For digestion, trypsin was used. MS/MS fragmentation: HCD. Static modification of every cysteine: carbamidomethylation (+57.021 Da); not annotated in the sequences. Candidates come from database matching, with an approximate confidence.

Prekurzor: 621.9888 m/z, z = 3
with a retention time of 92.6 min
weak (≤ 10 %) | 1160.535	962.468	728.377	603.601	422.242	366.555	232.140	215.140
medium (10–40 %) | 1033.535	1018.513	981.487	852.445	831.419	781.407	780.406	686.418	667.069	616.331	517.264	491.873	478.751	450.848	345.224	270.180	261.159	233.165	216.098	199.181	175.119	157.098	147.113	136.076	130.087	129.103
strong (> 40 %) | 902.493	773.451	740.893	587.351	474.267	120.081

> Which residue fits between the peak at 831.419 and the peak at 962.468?
Peak-to-peak difference 131.049; matches methionine (M), residue mass 131.040.

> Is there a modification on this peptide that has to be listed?
Yes. Present: deamidation on Q10.

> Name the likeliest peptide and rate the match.
KTESAVSQMQ[+0.9840]SVIELGR [0.99]

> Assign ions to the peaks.
175.119 (y1), 216.098 (internal SQ), 232.140 (y2), 345.224 (y3), 474.267 (y4), 517.264 (b5), 587.351 (y5), 616.331 (b6), 686.418 (y6), 773.451 (y7), 831.419 (b8), 902.493 (y8), 962.468 (b9), 1033.535 (y9), 1160.535 (b11-H2O)

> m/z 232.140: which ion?
m/z 232.140 is assigned as y2, that is, the last 2 residues (GR), charge 1+.

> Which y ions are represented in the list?
y1, y2, y3, y4, y5, y6, y7, y8 and y9.